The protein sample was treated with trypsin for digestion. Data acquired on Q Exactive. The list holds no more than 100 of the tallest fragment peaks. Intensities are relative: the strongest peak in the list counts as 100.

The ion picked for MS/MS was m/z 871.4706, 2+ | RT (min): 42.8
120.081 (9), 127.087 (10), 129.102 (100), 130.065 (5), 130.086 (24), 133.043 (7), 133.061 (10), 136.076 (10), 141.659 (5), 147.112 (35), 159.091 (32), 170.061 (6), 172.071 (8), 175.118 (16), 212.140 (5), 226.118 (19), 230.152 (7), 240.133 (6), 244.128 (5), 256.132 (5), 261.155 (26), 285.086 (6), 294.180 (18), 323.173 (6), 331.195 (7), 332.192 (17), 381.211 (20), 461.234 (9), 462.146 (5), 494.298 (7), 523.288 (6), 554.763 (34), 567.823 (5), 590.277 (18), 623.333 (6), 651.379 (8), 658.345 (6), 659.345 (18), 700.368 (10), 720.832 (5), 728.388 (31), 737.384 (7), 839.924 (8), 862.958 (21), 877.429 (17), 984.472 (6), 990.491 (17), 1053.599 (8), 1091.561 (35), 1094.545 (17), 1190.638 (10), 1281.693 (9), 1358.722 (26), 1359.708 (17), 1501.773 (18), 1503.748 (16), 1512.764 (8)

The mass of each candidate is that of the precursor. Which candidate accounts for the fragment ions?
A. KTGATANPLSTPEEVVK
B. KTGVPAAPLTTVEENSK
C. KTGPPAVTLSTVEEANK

C fits best.

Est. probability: 99%
Assignments:
129.102  y1-H2O+
130.086  y1-NH3+
147.112  y1+
212.140  b2-H2O+
230.152  b2+
244.128  y2-NH3+
261.155  y2+
323.173  internal GPPA
332.192  y3+
461.234  y4+
567.823  b12-H2O++
590.277  y5+
651.379  b7+
728.388  y14++
862.958  p-NH3++
877.429  y8+
990.491  y9+
1053.599  b11+
1091.561  y10+
1190.638  y11+
1281.693  b13+
1358.722  y13+
1512.764  y15+